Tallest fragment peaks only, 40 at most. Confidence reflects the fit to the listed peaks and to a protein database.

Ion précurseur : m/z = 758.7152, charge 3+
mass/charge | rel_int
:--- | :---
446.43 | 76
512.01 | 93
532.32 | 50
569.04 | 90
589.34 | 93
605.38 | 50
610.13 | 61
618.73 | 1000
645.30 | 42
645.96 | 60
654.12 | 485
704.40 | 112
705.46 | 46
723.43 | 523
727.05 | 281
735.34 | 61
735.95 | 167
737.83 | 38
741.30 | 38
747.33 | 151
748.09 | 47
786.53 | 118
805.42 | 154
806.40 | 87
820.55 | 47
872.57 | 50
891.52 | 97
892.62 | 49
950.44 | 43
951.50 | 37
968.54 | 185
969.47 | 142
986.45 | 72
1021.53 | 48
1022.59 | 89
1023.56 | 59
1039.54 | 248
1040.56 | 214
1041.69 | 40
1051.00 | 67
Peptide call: (+229.16)-YVLSGAAMNVAYTDGDLER
P(correct): 99%
PTMs: a TMT 6/10/11-plex tag on the N-terminus
Intensity explained: 62%
Backbone bonds with an ion: 11 of 18
Species: Homo sapiens
Observed mass: 2273.124 Da
Annotation:
y4 532.32
y5 589.34
y6 704.40
y7 805.42
y8 968.54
y9 1039.54
b3 605.38
b6 820.55
b7 891.52
b8 1022.59
b9^2 569.04
b10^2 618.73
b11^2 654.12
b12^2 735.34
y8-H2O 950.44
y9-H2O 1021.53
b8^2 or y9-NH3^2 512.01
y6 M+1 705.46
y7 M+1 806.40
b7 M+1 892.62
y8 M+1 969.47
b8 M+1 1023.56

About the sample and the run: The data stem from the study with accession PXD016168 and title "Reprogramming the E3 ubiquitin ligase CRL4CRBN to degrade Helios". The sample was prepared from Homo sapiens. Recorded for this sample: run type: fraction series; strain: Jurkat; material: cells; health: T-cell acute lymphoblastic leukemia cell line; time: 4 hours; tmt channels: vehicle (DMSO) x3, ALV1 1 µM, ALV2 1 µM; fraction: 24. The peptides result from digestion with trypsin. Acquisition details: instrument Orbitrap Fusion Lumos, fragmentation CID. The fragment scans are low resolution (about ±0.5 m/z).